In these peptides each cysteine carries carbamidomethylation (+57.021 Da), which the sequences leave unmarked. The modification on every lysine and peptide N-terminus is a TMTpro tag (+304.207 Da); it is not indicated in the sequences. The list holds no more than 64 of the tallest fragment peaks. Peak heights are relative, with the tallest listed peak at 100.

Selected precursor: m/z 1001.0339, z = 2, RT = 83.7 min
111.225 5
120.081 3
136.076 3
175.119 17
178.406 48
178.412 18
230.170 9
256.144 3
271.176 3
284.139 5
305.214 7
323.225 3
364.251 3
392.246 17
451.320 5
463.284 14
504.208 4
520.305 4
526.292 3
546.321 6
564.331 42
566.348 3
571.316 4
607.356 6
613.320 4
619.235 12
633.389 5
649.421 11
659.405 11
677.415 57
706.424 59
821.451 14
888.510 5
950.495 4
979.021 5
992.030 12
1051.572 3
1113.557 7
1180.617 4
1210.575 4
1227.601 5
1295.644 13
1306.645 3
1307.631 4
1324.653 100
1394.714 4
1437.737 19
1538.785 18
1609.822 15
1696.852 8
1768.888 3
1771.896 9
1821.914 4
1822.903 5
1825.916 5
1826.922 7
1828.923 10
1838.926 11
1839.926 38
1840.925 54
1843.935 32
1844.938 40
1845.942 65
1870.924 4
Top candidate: SATLPNYEDVATFLR
Probability correct: 99%
Elemental formula: C84[13C]7H142N20[15N]2O28 | Theoretical neutral mass: 2000.0539 Da | Precursor mass error: -0.3 ppm | Source protein: U5 small nuclear ribonucleoprotein 200 kDa helicase (SNRNP200, O75643) | Residues: 652-666 | Protein's organism: Homo sapiens | Precursor neutral mass: 2000.053 Da | Peptide ends: one end was not made by the enzyme | Residues whose order the peaks leave open: A11-L14
Ions assigned: y11 (1324.65), y6 (706.42), b4 (677.42), b3 (564.33), y12 (1437.74), y13 (1538.79), b1 (392.25), y1 (175.12), y14 (1609.82), b2 (463.28), y7 (821.45), b9 (1295.64), parent-H2O 2+ (992.03), internal-PNYED (619.24), a4 (649.42), b4-H2O (659.41), b13-NH3 (1696.85), intact tag (305.21), y9 (1113.56), b3-H2O (546.32), y5 (607.36), b6 (888.51), y10 (1227.60), b8 (1180.62), b10 (1394.71), y8 (950.50), internal-PNYE (504.21), y11-NH3 (1307.63), y10-NH3 (1210.58), imm(F) (120.08), y2-NH3 (271.18), b7 (1051.57), a1 (364.25), imm(Y) (136.08), y11-H2O (1306.65)

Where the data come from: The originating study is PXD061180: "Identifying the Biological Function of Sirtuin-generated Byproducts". The sample derives from Homo sapiens. Recorded for this sample: strain: HCT116; material: cell lysate; extract: soluble fraction after 48-58 °C heat gradient; multiplexed treatments: water control, O-acetyl-ADP-ribose, ADP-ribose, nicotinamide, NAD, AMP (1 mM each). Protease: trypsin. MS instrument: Orbitrap Fusion Lumos | fragmentation: HCD.